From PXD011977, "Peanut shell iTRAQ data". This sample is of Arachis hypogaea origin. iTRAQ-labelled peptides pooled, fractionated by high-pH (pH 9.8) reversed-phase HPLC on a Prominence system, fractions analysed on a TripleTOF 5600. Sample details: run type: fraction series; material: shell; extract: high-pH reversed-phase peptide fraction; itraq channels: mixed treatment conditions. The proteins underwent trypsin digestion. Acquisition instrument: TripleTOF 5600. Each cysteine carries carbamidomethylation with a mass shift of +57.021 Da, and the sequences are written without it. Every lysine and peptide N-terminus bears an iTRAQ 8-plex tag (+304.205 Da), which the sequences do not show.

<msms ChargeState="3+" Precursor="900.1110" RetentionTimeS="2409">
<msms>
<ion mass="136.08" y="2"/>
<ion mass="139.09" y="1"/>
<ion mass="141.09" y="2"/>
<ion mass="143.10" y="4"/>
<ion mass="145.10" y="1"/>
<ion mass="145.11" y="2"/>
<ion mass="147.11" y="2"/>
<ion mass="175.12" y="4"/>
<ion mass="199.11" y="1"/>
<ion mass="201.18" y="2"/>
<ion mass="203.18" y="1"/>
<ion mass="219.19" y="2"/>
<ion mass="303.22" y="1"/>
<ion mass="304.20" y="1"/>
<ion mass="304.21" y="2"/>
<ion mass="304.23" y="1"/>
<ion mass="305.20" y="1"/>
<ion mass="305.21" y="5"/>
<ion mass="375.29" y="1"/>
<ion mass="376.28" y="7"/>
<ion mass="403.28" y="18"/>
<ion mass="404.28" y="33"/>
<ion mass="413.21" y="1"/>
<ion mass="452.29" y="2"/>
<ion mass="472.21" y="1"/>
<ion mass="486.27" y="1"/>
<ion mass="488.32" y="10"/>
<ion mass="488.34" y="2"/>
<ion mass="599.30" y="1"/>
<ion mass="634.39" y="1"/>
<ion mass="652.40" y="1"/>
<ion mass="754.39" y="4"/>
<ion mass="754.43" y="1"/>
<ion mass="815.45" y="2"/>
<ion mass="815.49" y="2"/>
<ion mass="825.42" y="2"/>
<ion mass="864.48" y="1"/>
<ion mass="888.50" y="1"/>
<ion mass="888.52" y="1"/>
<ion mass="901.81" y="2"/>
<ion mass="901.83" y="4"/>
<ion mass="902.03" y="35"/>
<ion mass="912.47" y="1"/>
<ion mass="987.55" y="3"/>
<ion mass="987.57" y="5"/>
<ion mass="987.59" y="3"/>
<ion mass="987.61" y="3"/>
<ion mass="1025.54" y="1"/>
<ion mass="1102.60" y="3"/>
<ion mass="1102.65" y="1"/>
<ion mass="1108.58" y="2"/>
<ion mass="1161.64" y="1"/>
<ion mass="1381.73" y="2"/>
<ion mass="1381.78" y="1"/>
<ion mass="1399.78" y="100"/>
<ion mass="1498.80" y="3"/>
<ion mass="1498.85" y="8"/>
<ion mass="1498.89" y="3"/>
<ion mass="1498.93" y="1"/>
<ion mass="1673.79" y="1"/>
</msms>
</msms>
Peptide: FSLYFM[Oxidation]GYENTAEAPGNPVDR - 90%
Mods: oxidation on M6; Molecular formula: C114[13C]7H176N29[15N]O38S; Calculated monoisotopic mass: 2697.2688 Da; Explained intensity: 10%; Bonds covered: 8 of 20; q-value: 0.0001; Neutral mass: 2697.311 Da
Matched peaks: whole tag at 305.21; y1 at 175.12; y7 at 754.39; b7-CH4SO at 1102.60; b4 at 815.45; imm. Y at 136.08; b1 at 452.29; y8 at 825.42; b11 at 1673.79; y8++ at 413.21; y4 at 486.27; b3 at 652.40; b3-H2O at 634.39